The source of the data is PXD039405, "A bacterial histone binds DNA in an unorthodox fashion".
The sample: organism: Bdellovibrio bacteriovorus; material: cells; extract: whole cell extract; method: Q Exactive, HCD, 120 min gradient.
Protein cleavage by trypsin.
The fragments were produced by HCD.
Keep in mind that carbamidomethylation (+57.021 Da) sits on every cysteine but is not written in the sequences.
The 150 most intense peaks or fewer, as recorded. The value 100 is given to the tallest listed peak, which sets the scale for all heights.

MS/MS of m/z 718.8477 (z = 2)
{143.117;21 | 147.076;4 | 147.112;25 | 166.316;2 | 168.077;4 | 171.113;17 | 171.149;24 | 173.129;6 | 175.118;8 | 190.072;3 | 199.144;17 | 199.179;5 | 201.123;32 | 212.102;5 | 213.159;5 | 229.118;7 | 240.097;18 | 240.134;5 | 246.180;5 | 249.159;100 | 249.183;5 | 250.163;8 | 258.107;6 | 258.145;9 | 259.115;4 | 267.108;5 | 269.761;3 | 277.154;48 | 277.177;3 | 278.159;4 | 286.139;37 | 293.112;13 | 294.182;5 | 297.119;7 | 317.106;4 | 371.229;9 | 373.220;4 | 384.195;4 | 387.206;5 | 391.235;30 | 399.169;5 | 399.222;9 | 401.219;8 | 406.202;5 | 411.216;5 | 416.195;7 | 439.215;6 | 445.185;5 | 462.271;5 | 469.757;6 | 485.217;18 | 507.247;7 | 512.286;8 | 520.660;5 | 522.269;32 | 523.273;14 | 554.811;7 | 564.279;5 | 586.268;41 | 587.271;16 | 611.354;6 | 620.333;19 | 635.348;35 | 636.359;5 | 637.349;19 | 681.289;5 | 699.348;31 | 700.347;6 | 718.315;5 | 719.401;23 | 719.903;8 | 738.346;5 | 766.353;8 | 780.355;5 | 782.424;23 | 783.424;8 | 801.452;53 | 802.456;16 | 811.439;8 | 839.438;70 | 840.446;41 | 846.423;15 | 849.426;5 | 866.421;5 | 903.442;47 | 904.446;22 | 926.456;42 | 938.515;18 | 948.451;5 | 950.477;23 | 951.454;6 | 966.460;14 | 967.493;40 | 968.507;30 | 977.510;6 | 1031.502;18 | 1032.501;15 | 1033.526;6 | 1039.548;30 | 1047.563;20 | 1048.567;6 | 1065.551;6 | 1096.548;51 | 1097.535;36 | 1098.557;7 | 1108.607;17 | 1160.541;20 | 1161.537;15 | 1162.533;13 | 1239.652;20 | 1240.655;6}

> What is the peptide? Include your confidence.
LYEQGFITYM[+15.9949]R (high, 99%)

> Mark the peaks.
249.16 a2, 839.44 y7-CH4SO, 1096.55 y9-CH4SO, 277.15 b2, 903.44 y7, 840.45 y7-CH4SO isotope, 586.27 y4, 1097.54 b9-H2O, 635.35 y5-CH4SO, 522.27 y4-CH4SO, 699.35 y5, 782.42 y6-CH4SO, 904.45 y7 isotope, 1160.54 y9, 1031.50 y8, 485.22 y3, 587.27 y4 isotope, 1161.54 y9 isotope, 1032.50 y8 isotope, 846.42 y6, 523.27 y4-CH4SO isotope, 1162.53 y9 2nd isotope, 175.12 y1, 783.42 y6-CH4SO isotope, 250.16 a2 isotope, 507.25 y8-H2O(2+), 700.35 y5 isotope, 406.20 b3, 738.35 b6, 278.16 b2 isotope
Another precursor seems to contribute: VVMGLHPEIAPFK (2+), giving 147.11 y1, 199.14 b2, 294.18 y2, 387.21 b4, 391.24 y3, 462.27 y4, 637.35 b6, 801.45 y7, 938.52 y8, 1047.56 b10, 1239.65 y11